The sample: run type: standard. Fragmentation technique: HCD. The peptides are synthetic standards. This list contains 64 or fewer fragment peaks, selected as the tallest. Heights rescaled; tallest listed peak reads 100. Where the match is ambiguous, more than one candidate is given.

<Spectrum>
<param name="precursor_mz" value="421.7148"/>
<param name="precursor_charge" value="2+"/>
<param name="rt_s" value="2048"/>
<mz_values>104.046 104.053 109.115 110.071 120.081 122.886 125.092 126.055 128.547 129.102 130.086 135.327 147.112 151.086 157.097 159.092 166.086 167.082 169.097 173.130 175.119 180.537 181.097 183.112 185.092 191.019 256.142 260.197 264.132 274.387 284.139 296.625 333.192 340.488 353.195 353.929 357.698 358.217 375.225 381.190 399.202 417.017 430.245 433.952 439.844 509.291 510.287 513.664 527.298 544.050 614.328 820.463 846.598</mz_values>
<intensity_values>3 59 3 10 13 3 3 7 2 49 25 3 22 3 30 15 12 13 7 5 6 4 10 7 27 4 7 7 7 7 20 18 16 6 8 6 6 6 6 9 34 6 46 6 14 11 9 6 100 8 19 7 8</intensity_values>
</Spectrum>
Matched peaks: 147.112 is y1; 333.192 is y2; 430.245 is y3; 527.298 is y4; 614.328 is y5; 129.102 is y1-H2O; 130.086 is y1-NH3; 509.291 is y4-H2O; 157.097 is internal PS-CO; 167.082 is internal PS-H2O; 185.092 is internal PS; 256.142 is internal PW-CO; 284.139 is internal PW; 381.190 is internal PPW; 104.053 is imm. M; 159.092 is imm. W
Proposed sequence: MPSPPWK (confident, 99%)
Mods: none; Calculated mass: 841.4156 Da; Error: -0.7 ppm; Share of listed intensity explained: 62%; Bonds covered: 5 of 6; Measured neutral mass: 841.415 Da